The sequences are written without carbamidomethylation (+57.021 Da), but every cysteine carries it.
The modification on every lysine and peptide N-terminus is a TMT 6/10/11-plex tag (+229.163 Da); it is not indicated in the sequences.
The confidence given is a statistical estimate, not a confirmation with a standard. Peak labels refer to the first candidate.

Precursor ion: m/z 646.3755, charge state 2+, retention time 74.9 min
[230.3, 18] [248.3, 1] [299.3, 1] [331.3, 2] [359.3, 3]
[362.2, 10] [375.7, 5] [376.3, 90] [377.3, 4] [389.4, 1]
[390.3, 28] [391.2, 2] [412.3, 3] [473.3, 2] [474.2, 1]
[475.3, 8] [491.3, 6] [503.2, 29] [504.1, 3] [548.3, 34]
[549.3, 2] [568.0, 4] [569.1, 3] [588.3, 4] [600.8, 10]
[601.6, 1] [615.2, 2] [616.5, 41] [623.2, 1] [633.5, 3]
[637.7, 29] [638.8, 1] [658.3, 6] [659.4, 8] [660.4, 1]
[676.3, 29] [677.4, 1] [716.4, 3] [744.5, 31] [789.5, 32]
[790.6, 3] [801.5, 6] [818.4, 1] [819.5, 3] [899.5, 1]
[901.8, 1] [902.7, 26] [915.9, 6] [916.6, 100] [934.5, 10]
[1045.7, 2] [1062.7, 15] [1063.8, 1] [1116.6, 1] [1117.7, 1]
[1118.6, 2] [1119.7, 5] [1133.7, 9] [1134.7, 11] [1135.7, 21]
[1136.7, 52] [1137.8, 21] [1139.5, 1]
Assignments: 359.3 (y1-NH3), 362.2 (a1), 376.3 (y1), 377.3 (y1 isotope), 390.3 (b1), 391.2 (b1 isotope), 473.3 (y2-H2O), 475.3 (a2), 491.3 (y2), 503.2 (b2), 504.1 (b2 isotope), 548.3 (y3), 549.3 (y3 isotope), 588.3 (a3), 616.5 (b3), 637.7 (p-H2O^2+), 658.3 (y4-H2O), 659.4 (y4-NH3), 660.4 (y4-NH3 isotope), 676.3 (y4), 677.4 (y4 isotope), 716.4 (a4), 744.5 (b4), 789.5 (y5), 790.6 (y5 isotope), 801.5 (b5), 902.7 (y6), 916.6 (b6)
Best candidate: CLLQGDK 99%
Modifications: only the fixed ones
Chemical formula: C50[13C]8H100N12[15N]2O16S
Calculated mass: 1290.7372 Da
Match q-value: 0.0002
Protein match: Phosphoglycerate kinase (PGK, A0SNX2)
Position in protein: 238-244
Taxon: Paratrimastix pyriformis
Stretches of unproven order: none

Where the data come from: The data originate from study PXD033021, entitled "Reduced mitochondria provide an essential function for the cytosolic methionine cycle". The biological material was derived from Paratrimastix pyriformis. The study maps the subcellular proteome of the free-living anaerobic flagellate Paratrimastix pyriformis, which has reduced mitochondria, using LOPIT. Differential centrifugation fractions were TMT-labelled, pooled into one multiplex and split into high-pH reversed-phase fractions, to assign proteins to organelles including those of one-carbon folate metabolism. Recorded for this sample: material: cells; tmt channels: differential centrifugation subcellular fractions (LOPIT). The peptides come from proteins digested with trypsin. Tandem mass spectra were obtained on Orbitrap Fusion by means of CID fragmentation. Expect fragment mass errors of up to 0.5 m/z.